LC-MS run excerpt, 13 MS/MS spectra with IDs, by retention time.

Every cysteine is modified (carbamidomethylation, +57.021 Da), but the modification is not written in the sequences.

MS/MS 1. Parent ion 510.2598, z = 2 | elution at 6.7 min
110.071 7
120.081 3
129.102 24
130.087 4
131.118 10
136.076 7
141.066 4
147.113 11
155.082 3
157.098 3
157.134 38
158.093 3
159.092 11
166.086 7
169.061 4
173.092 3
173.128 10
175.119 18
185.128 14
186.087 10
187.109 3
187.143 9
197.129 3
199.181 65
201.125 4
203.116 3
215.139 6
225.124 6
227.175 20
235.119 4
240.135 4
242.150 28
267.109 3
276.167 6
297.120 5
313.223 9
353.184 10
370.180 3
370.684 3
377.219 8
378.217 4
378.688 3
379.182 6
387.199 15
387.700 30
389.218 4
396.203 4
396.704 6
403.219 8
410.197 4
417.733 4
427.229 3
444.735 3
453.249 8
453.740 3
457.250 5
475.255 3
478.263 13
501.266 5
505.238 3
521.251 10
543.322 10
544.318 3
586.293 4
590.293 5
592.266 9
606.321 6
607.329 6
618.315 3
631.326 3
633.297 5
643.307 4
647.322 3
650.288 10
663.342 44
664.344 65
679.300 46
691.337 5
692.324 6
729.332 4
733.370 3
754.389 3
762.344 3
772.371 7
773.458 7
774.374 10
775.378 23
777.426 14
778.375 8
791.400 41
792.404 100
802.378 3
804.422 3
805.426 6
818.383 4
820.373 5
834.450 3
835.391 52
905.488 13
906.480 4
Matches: {"ALGVSSQSDR": "99%"}
Formula: C40H70N14O17; Theoretical neutral mass: 1018.5043 Da; Mass error: +0.7 ppm; Explained intensity: 20%; Organism: Scophthalmus maximus; Order not shown by the fragments: A1-L2, Q7-D9
Peaks accounted for:
  835.391 y8+
  679.300 y6+
  157.134 a2+
  242.150 b3+
  175.119 y1+
  185.128 b2+
  592.266 y5+
  778.375 y7+
  158.093 y1-NH3+
  505.238 y4+

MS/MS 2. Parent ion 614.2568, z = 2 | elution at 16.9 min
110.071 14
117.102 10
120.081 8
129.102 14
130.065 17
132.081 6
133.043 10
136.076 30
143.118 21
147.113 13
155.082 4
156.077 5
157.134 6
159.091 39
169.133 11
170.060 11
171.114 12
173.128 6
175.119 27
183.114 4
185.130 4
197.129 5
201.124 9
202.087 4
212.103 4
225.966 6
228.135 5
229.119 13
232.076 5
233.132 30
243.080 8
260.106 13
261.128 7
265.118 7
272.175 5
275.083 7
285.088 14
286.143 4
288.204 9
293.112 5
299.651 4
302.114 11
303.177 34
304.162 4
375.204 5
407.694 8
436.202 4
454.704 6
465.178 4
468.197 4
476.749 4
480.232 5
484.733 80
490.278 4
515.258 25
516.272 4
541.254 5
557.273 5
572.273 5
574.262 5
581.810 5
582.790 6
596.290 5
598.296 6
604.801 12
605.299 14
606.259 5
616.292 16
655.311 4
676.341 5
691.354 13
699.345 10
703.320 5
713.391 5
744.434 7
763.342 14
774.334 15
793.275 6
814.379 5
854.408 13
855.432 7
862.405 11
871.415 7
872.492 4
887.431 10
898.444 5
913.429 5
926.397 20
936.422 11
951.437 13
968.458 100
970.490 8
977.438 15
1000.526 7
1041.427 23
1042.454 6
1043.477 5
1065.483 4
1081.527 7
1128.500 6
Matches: {"WDYM[Oxidation]TPDQR": "99%"}
Formula: C53H74N14O18S; Theoretical neutral mass: 1226.5026 Da; Mass error: -2.9 ppm; Explained intensity: 25%; Order not shown by the fragments: M4-T5, P6-D7
Peaks accounted for:
  159.091 imm W
  303.177 y2+
  136.076 imm Y
  175.119 y1+
  515.258 y4+
  1041.427 y8+
  926.397 y7+
  977.438 y8-CH4SO+
  763.342 y6+
  862.405 y7-CH4SO+
  302.114 b2+
  699.345 y6-CH4SO+
  598.296 y5-H2O+
  454.704 y7-H2O++
  465.178 b3+
  299.651 y5-H2O++

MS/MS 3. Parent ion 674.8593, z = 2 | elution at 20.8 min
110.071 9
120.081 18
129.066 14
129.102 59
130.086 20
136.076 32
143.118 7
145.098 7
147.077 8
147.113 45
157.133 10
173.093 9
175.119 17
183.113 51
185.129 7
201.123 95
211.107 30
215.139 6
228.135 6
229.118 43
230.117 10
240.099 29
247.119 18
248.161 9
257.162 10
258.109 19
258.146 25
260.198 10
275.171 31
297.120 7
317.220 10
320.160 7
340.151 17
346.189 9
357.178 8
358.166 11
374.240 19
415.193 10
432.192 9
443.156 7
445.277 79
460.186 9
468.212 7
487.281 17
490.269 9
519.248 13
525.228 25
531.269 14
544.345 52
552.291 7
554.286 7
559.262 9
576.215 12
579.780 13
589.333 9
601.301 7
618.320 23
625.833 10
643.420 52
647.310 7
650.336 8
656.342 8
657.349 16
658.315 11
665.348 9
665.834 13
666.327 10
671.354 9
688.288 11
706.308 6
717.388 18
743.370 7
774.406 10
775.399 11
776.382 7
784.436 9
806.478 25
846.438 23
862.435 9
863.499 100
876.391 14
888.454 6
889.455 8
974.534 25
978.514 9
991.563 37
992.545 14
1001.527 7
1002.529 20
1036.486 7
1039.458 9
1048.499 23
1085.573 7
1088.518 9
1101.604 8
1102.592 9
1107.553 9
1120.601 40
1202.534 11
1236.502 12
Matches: {"EVEQGYVVAVQK": "99%"}
Formula: C60H97N15O20; Theoretical neutral mass: 1347.7034 Da; Mass error: +0.5 ppm; Explained intensity: 55%; Order not shown by the fragments: E1-V2
Peaks accounted for:
  863.499 y8+
  201.123 a2+
  445.277 y4+
  129.102 y1-H2O+
  643.420 y6+
  544.345 y5+
  147.113 y1+
  229.118 b2+
  1120.601 y10+
  991.563 y9+
  136.076 imm Y
  275.171 y2+
  211.107 b2-H2O+
  240.099 int. EQ-H2O
  806.478 y7+
  974.534 y9-NH3+
  525.228 b5-H2O+
  258.146 y2-NH3+
  130.086 y1-NH3+
  374.240 y3+
  258.109 int. EQ
  340.151 b3-H2O+
  688.288 b6-H2O+
  257.162 y2-H2O+
  1102.592 y10-H2O+
  357.178 int. VEQ
  320.160 int. GYV
  468.212 b4-H2O+
  552.291 y10-NH3++
  706.308 b6+
  228.135 int. VQ
Likely also present: IEEGHLAVYYR [z=2] - y1+ 175.119, y5+ 671.354, y6+ 784.436, y8+ 978.514, y9+ 1107.553

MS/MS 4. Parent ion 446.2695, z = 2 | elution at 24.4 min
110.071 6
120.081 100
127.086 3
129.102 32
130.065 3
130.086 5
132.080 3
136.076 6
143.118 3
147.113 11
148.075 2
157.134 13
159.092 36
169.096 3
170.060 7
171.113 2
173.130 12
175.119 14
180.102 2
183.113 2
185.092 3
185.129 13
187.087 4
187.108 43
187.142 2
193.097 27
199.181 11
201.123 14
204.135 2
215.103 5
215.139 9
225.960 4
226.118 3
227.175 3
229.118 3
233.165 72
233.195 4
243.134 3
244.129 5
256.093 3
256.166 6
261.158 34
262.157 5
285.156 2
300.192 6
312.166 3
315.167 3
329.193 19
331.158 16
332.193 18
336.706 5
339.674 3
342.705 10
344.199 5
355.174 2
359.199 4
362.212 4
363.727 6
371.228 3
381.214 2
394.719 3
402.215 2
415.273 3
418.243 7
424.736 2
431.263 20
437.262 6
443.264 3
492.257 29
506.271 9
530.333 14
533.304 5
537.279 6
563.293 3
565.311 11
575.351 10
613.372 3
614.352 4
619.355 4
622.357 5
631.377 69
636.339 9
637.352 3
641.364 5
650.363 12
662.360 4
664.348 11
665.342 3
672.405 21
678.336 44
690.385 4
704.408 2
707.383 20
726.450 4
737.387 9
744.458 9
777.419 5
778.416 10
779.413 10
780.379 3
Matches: {"FLTVVANK": "99%"}
Formula: C42H70N10O11; Theoretical neutral mass: 890.5226 Da; Mass error: +2.1 ppm; Explained intensity: 41%; Order not shown by the fragments: none
Peaks accounted for:
  120.081 imm F
  233.165 a2+
  631.377 b6+
  261.158 b2+
  129.102 y1-H2O+
  431.263 y4+
  332.193 y3+
  530.333 y5+
  147.113 y1+
  744.458 y7+
  437.262 p-H2O++
  300.192 int. TVV
  363.727 y7-H2O++
  130.086 y1-NH3+
  244.129 y2-NH3+
  344.199 b3-H2O+
  614.352 y6-NH3+
  726.450 y7-H2O+
  362.212 b3+
  371.228 int. TVVA
  613.372 b6-H2O+
  315.167 y3-NH3+
  443.264 b4-H2O+
  285.156 int. VAN
Likely also present: LAAAFGVSR [z=2] - y1+ 175.119, b2+ 185.129, b3+ 256.166, y4+ 418.243, y5+ 565.311, y7+ 707.383

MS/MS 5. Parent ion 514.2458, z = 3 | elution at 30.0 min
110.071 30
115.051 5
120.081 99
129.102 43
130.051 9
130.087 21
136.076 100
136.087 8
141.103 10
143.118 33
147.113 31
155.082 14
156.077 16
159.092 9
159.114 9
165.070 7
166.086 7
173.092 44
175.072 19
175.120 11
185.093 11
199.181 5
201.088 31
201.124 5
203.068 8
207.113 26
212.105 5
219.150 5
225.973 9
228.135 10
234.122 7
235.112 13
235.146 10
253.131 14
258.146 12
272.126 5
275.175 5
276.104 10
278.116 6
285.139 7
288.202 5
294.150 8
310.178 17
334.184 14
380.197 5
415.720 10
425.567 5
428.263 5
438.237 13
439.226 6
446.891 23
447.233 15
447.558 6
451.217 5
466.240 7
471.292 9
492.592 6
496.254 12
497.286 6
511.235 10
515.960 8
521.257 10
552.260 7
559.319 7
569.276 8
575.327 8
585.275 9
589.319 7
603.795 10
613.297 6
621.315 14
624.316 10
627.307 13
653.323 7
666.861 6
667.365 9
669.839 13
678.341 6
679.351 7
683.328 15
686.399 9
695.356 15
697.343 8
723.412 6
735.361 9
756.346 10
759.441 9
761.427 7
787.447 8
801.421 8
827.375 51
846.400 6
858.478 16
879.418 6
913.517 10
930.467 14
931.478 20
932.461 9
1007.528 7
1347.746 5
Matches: {"APFHELYNMYQK": "99%"}
Formula: C72H101N17O19S; Theoretical neutral mass: 1539.7180 Da; Mass error: -1.6 ppm; Explained intensity: 36%; Order not shown by the fragments: P2-F3, H4-L6
Peaks accounted for:
  136.076 imm Y
  120.081 imm F
  129.102 y1-H2O+
  147.113 y1+
  110.071 imm H
  130.087 y1-NH3+
  683.328 y5+
  695.356 b6+
  438.237 y3+
  258.146 y2-NH3+
  624.316 int. PFHEL
  511.235 int. PFHE
  141.103 a2+
  735.361 y11++
  667.365 a6+
  569.276 y4+
  285.139 y4++
  552.260 b9++
  846.400 y6+
  613.297 y9++
  380.197 int. HEL
  275.175 y2+

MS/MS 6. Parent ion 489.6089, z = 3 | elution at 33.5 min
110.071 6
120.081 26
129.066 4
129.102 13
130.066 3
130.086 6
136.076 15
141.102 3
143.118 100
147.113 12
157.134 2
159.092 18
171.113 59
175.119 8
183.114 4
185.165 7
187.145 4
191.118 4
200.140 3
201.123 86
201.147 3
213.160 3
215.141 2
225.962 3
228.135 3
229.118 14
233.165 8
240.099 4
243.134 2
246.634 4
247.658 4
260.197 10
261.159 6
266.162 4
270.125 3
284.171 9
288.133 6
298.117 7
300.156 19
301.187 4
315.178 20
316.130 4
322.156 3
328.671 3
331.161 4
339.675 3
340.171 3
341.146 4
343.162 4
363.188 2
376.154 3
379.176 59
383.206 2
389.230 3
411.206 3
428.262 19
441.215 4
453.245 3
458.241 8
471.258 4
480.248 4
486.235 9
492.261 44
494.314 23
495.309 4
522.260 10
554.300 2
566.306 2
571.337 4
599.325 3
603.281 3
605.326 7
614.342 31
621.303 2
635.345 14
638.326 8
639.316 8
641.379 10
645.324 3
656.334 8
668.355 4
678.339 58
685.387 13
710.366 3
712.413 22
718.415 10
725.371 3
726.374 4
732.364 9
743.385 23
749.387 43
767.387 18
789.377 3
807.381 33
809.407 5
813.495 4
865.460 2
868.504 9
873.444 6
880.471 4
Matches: {"QQTLQGVAFPIHK": "99%"}
Formula: C67H107N19O18; Theoretical neutral mass: 1465.8041 Da; Mass error: +0.5 ppm; Explained intensity: 17%; Order not shown by the fragments: Q1-L4, P10-I11
Peaks accounted for:
  120.081 imm F
  494.314 y4+
  712.413 y6+
  129.102 y1-H2O+
  147.113 y1+
  641.379 y5+
  284.171 y2+
  868.504 y8+
  639.316 b6-NH3+
  638.326 b6-H2O+
  656.334 b6+
  130.086 y1-NH3+
  110.071 imm H
  809.407 b8-NH3+
  247.658 y4++
  471.258 b4+
  341.146 b3-NH3+
  240.099 b2-NH3+
  266.162 y2-H2O+
  453.245 b4-H2O+
  599.325 b5+
Likely also present: GLEWIGM[Oxidation]R [z=2] - b2+ 171.113, y1+ 175.119, b3+ 300.156, y2+ 322.156, y3+ 379.176, b4+ 486.235, y4+ 492.261, y5+ 678.339, y6+ 807.381

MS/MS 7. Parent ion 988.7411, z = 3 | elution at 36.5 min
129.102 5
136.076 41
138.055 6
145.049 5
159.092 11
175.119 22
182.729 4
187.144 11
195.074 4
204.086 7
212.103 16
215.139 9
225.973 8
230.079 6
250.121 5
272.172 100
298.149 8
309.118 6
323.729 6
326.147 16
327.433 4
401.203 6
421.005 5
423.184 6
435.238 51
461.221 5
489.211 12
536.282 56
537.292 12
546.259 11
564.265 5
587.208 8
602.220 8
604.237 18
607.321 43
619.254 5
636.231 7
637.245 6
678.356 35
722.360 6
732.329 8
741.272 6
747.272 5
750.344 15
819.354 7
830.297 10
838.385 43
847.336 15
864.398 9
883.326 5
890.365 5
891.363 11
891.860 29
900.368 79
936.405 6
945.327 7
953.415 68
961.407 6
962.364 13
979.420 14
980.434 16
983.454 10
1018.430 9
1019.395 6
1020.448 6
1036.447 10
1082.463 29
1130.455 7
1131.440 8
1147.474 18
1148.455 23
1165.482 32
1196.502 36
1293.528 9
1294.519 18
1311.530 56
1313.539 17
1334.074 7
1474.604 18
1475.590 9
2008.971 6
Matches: {"LTEGYWNDGEPNNYDNEDCAATYPR": "99%"}
Formula: C126H174N34O48S; Theoretical neutral mass: 2963.1940 Da; Mass error: +2.5 ppm; Explained intensity: 77%; Order not shown by the fragments: L1-T2, E3-G4, P11-N13
Peaks accounted for:
  272.172 y2+
  900.368 y15++
  953.415 y8+
  536.282 y4+
  1311.530 y11+
  435.238 y3+
  607.321 y5+
  838.385 y7+
  136.076 imm Y
  1196.502 y10+
  678.356 y6+
  1165.482 b10+
  891.860 y15-NH3++
  1082.463 y9+
  1148.455 b10-NH3+
  175.119 y1+
  1474.604 y12+
  604.237 int. PNNYD
  1147.474 b10-H2O+
  1294.519 y11-NH3+
  212.103 int. PN
  326.147 int. PNN
  750.344 b6+
  979.420 b8+
  489.211 int. PNNY
  187.144 a2+
  159.092 imm W
  546.259 b5-H2O+
  891.363 y15-H2O++
  1036.447 b9+
  1293.528 y11-H2O+
  1018.430 b9-H2O+
  864.398 b7+
  215.139 b2+
  732.329 b6-H2O+
  936.405 y8-NH3+
  961.407 b8-H2O+
  401.203 b4+
  230.079 int. ND
  564.265 b5+

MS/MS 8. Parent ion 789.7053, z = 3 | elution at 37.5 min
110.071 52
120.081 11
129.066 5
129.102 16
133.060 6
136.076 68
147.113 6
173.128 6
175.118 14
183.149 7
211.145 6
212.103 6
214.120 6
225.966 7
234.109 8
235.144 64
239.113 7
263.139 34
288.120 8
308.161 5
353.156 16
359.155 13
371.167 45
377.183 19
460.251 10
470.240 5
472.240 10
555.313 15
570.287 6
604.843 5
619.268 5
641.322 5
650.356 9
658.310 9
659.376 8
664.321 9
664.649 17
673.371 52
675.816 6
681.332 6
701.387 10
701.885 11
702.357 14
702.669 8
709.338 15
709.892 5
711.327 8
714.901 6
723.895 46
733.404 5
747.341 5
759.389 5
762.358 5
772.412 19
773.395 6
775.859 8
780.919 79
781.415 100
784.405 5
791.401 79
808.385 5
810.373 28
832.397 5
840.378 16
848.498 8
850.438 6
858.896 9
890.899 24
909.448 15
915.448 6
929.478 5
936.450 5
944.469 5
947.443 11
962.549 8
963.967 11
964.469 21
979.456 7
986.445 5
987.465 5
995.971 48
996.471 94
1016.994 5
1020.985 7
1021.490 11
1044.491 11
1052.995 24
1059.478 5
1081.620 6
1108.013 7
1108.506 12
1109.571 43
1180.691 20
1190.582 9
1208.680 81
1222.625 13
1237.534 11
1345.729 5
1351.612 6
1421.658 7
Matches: {"YVNPLTEEAIEEM[Oxidation]EKDGVER": "99%"}
Formula: C100H159N25O39S; Theoretical neutral mass: 2366.0948 Da; Mass error: -0.3 ppm; Explained intensity: 34%; Order not shown by the fragments: Y1-V2, M13-D16, G17-E19
Peaks accounted for:
  996.471 y17++ M+1
  136.076 imm Y
  235.144 a2+
  995.971 y17++
  263.139 b2+
  1052.995 y18++
  890.899 y15++
  964.469 y17-CH4SO++ M+1
  377.183 b3+
  840.378 y14++
  175.118 y1+
  1108.506 y9+
  947.443 y16++
  963.967 y17-CH4SO++
  1021.490 y18-CH4SO++ M+1
  1044.491 y18-NH3++
  1237.534 y10+
  460.251 y4+
  858.896 y15-CH4SO++
  711.327 y12++
  775.859 y13++
  1421.658 y12+
  979.456 y8+
  1020.985 y18-CH4SO++
  915.448 y16-CH4SO++
  675.816 y11++
  570.287 b5-NH3+
  619.268 y10++
  987.465 y17-NH3++

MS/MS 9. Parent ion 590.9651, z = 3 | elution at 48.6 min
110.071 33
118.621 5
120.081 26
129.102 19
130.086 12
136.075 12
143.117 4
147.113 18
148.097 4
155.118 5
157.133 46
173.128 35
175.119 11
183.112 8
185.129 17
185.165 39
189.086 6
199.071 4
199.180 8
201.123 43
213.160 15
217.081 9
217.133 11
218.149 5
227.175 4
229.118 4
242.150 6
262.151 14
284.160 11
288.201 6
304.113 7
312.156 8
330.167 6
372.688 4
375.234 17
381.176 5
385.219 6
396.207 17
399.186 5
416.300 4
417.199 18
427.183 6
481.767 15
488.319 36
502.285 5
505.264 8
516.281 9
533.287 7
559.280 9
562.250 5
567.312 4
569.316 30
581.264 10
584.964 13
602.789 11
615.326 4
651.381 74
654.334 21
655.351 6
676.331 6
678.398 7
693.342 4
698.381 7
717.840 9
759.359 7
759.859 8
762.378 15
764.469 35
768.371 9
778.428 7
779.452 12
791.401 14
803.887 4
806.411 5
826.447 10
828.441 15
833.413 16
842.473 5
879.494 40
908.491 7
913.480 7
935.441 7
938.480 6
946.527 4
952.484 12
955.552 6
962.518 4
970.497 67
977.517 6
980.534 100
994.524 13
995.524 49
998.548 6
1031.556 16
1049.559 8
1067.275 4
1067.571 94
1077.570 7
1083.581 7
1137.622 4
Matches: {"RIDFTEAFHSFTTAK": "99%"}
Formula: C81H119N21O24; Theoretical neutral mass: 1769.8737 Da; Mass error: -0.1 ppm; Explained intensity: 23%; Order not shown by the fragments: R1-D3, F4-E6
Peaks accounted for:
  201.123 y2-NH3+
  110.071 imm H
  120.081 imm F
  654.334 y6+
  129.102 y1-H2O+
  147.113 y1+
  396.207 y7++
  833.413 b7+
  762.378 b6+
  791.401 y7+
  584.964 p-H2O+++
  130.086 y1-NH3+
  284.160 y5++
  602.789 b10++
  559.280 b9++
  717.840 b12-H2O++
  768.371 b13-H2O++
  505.264 y9++
  938.480 y8+
  676.331 b11++
  385.219 b3+
  218.149 y2+
  567.312 y5+
  615.326 b5-H2O+
  803.887 b14-H2O++
  372.688 b6-H2O++
Likely also present: VLGSGAFGTVFK [z=2] - b2+ 213.160, y8+ 826.447, y9+ 913.480, y10+ 970.497, y11+ 1083.581

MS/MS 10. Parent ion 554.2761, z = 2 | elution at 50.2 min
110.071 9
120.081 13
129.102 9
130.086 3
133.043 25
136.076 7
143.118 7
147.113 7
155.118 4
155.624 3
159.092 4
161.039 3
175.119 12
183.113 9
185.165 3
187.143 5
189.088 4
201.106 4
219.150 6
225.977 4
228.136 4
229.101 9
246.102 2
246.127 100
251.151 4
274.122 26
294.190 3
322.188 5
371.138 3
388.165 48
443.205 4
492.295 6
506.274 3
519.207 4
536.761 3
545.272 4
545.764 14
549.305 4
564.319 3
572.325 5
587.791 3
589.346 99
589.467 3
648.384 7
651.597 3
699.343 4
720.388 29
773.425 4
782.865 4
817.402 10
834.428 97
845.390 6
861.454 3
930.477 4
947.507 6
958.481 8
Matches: {"CLNMPGLFR": "99%"}
Formula: C48H78N14O12S2; Theoretical neutral mass: 1106.5365 Da; Mass error: +1.0 ppm; Explained intensity: 77%; Order not shown by the fragments: G6-L7
Peaks accounted for:
  246.127 a2+
  589.346 y5+
  834.428 y7+
  388.165 b3+
  720.388 y6+
  274.122 b2+
  133.043 a1+
  545.764 p-NH3++
  120.081 imm F
  175.119 y1+
  817.402 y7-NH3+
  229.101 int. MP
  947.507 y8+
  492.295 y4+
  322.188 y2+
  572.325 y5-NH3+
  201.106 int. MP-CO
  545.272 p-H2O++
  228.136 int. LN
  519.207 b4+
  930.477 y8-NH3+
  371.138 b3-NH3+

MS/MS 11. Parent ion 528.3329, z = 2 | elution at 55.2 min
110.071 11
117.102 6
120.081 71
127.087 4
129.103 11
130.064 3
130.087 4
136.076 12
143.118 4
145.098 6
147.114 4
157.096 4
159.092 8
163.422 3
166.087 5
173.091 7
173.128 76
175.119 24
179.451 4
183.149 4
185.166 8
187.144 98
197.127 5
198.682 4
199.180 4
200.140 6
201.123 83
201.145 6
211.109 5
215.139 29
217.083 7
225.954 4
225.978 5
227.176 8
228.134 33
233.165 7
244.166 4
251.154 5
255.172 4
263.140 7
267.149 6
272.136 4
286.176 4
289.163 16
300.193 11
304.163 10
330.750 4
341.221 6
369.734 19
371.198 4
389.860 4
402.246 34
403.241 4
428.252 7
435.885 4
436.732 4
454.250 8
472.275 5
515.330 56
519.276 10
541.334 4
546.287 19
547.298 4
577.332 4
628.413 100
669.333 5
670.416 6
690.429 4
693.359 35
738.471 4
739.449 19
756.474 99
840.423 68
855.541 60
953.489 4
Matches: {"SLVQLIINR": "99%"}
Formula: C47H86N14O13; Theoretical neutral mass: 1054.6499 Da; Mass error: +1.3 ppm; Explained intensity: 52%; Order not shown by the fragments: S1-L2
Peaks accounted for:
  628.413 y5+
  756.474 y6+
  201.123 b2+
  173.128 a2+
  855.541 y7+
  515.330 y4+
  402.246 y3+
  228.134 int. VQ
  175.119 y1+
  739.449 y6-NH3+
  289.163 y2+
  300.193 b3+
  227.176 int. LI
  428.252 b4+
  200.140 int. VQ-CO
  341.221 int. LVQ
  199.180 int. LI-CO
  541.334 b5+
  272.136 y2-NH3+

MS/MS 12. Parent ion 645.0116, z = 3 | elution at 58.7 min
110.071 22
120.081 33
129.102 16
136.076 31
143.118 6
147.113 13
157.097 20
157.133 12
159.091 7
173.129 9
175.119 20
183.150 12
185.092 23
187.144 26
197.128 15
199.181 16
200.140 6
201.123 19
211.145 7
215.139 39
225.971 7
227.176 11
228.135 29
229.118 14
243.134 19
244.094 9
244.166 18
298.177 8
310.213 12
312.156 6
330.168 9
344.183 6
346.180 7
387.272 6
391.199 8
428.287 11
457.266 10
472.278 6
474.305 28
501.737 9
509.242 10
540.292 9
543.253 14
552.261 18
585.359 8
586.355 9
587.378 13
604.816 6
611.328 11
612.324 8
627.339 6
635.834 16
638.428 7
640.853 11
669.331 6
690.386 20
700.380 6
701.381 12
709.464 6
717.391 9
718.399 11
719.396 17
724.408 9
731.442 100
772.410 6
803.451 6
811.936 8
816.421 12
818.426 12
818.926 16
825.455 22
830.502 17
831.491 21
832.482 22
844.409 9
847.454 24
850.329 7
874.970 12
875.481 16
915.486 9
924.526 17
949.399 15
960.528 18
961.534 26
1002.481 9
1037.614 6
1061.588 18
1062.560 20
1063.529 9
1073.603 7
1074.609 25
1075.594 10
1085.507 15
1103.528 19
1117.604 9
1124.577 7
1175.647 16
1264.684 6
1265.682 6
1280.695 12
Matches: {"SPIFSHFGETVSGLSVIR": "99%"}
Formula: C88H137N23O26; Theoretical neutral mass: 1932.0105 Da; Mass error: +1.3 ppm; Explained intensity: 32%; Order not shown by the fragments: S1-P2, F4-S5, G8-E9, S12-G13, V16-I17
Peaks accounted for:
  731.442 y7+
  120.081 imm F
  474.305 y4+
  185.092 b2+
  110.071 imm H
  157.097 a2+
  175.119 y1+
  1103.528 b10+
  552.261 b10++
  830.502 y8+
  818.926 y15++ M+1
  1085.507 b10-H2O+
  543.253 b10-H2O++
  587.378 y5+
  874.970 y16++
  701.381 y13++
  818.426 y15++
  1002.481 b9+
  1117.604 y11+
  501.737 b9++
  298.177 b3+
  1265.682 y12+ M+1
  1264.684 y12+
  387.272 y3+
  669.331 b6+
Likely also present: VETIFDLPVEK [z=2] - y1+ 147.113, b2+ 229.118, b3+ 330.168, y4+ 472.278, y5+ 585.359, y7+ 847.454, b8+ 915.486, y9+ 1061.588

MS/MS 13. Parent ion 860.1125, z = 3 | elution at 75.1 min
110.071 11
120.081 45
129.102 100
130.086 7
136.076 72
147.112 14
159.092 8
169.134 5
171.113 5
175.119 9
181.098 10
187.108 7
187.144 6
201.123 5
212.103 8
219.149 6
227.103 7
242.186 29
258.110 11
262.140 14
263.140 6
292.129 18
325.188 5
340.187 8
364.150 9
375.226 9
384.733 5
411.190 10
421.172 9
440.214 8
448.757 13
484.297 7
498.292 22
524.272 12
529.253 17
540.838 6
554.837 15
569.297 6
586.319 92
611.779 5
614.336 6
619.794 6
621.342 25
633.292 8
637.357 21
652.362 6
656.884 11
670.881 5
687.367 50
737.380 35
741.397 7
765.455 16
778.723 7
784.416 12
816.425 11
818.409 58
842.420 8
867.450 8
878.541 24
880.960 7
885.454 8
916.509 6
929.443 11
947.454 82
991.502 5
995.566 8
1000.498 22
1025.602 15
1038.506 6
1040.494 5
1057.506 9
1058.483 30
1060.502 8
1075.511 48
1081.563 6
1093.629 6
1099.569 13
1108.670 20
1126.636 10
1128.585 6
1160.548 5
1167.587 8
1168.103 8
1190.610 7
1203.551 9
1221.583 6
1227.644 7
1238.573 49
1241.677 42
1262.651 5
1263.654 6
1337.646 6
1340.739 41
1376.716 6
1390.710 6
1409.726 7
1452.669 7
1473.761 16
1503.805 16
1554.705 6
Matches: {"LKPSPELLFTDVYQEMTPNLDK": "99%"}
Formula: C117H184N26O37S; Theoretical neutral mass: 2577.3036 Da; Mass error: +4.7 ppm; Explained intensity: 71%; Order not shown by the fragments: L1-K2, P3-E6, P18-N19
Peaks accounted for:
  129.102 y1-H2O+
  586.319 y5+
  947.454 y8+
  136.076 imm Y
  818.409 y7+
  687.367 y6+
  1238.573 y10+
  1075.511 y9+
  120.081 imm F
  1241.677 b11+
  1340.739 b12+
  1058.483 y9-NH3+
  242.186 b2+
  621.342 b11++
  878.541 b8+
  637.357 int. PSPELL
  292.129 int. YQ
  529.253 y9-H2O++
  1503.805 b13+
  765.455 b7+
  1025.602 b9+
  262.140 y2+
  147.112 y1+
  524.272 int. PSPEL
  929.443 y8-H2O+
  816.425 b14++
  258.110 int. QE
  1126.636 b10+
  411.190 int. PSPE
  375.226 y3+
  421.172 int. YQE
  364.150 int. FTD
  1057.506 y9-H2O+
  212.103 int. PN
  440.214 int. PNLD
  340.187 int. PEL
  130.086 y1-NH3+
  880.960 b15++
  1452.669 y12+
  227.103 int. PE
  619.794 y10++
  263.140 int. VY
  652.362 b6+
  569.297 y5-NH3+
  1337.646 y11+
  1160.548 y20-NH3++
  325.188 int. PNL
  670.881 b12++

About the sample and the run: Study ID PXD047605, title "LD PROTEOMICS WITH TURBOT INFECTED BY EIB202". The sample is from Scophthalmus maximus. Recorded for this sample: material: liver lipid droplets; time: 48 hours post-injection; treatment: PBS injection (control). Digestion: trypsin. How were the spectra acquired? On Q Exactive HF, using HCD.